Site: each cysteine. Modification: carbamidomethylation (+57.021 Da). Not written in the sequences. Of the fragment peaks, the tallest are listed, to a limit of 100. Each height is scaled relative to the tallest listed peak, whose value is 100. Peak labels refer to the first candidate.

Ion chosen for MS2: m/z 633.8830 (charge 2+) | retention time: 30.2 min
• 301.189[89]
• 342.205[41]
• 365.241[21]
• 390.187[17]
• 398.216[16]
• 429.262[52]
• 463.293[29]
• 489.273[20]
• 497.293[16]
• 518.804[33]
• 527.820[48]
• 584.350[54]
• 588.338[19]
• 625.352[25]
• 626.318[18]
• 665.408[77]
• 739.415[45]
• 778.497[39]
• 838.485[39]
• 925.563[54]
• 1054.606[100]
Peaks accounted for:
* 301.189 = y3
* 342.205 = b3
* 463.293 = y8²⁺
* 489.273 = b4
* 497.293 = int. FLHV
* 518.804 = y9-H2O²⁺
* 584.350 = y10²⁺
* 665.408 = y6
* 739.415 = b6
* 778.497 = y7
* 838.485 = b7
* 925.563 = y8
* 1054.606 = y9
Peptide call: VLEFLHVKPGK
Reliability: 0.99
Modified residues: none
Calculated monoisotopic mass: 1265.7496 Da
Precursor mass error: +1.5 ppm
Residues the ladder does not order: P9-K11

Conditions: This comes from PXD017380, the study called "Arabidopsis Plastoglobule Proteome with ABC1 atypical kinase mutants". The analysed material came from Arabidopsis thaliana. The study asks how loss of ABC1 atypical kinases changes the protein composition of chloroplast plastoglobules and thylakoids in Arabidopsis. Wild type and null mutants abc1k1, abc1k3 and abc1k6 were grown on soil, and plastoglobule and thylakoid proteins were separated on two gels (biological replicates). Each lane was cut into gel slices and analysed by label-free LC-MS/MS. Digest: trypsin. Instrument for these spectra: Q Exactive.